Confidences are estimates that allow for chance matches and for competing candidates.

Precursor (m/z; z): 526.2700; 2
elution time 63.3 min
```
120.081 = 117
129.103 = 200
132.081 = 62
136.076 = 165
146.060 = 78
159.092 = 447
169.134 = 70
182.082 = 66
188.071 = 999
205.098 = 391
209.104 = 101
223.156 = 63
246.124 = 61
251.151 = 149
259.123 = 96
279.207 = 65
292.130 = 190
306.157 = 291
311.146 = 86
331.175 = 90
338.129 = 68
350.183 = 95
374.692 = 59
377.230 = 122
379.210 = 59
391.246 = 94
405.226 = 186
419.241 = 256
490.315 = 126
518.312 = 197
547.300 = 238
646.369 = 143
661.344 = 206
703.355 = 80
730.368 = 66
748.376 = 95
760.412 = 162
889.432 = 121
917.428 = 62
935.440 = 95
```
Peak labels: y1 = 205.098; y2 = 292.130; b4 = 405.226; b5 = 518.312; b6 = 646.369; b7 = 760.412; y8-NH3 = 935.440; a2 = 169.134; a4 = 377.230; a5 = 490.315; int PAH = 306.157; int HLQ = 379.210; int PAHL = 419.241; int PAHLQ = 547.300; int PAHLQN = 661.344; W immonium = 159.092
Top hit: VPAHLQNSW
Match confidence: firm
Calculated monoisotopic mass: 1050.5247 Da
Precursor mass error: +0.7 ppm
Bonds covered: 5 of 8
Source protein: PAT complex subunit CCDC47 (CCDC47, Q96A33)
Protein positions: 125-133
Taxon: Homo sapiens
Order not shown by the fragments: V1-H4

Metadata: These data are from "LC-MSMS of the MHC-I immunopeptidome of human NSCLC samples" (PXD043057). Organism of origin: Homo sapiens. The experiment did not involve protease digestion of the sample. Spectra from orbitrap.